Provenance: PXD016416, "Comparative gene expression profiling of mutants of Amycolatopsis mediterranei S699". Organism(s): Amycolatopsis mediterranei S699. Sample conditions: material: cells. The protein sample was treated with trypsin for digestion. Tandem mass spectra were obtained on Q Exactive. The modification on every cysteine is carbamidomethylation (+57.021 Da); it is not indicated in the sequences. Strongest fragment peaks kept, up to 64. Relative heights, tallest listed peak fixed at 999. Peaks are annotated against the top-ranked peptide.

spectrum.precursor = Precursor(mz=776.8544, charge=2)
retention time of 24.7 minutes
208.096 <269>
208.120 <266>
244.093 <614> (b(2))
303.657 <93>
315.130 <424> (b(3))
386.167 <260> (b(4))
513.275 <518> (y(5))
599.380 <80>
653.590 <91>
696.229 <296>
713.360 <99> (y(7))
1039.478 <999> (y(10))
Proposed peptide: DQAAQPNDAEPGSPR (confidence 0.90)
Matched intensity: 73%
Cleavages seen: 6 of 14
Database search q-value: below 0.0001
Protein: Permease (RAM_47740, A0A9R0UJL5)
Residues: 374-388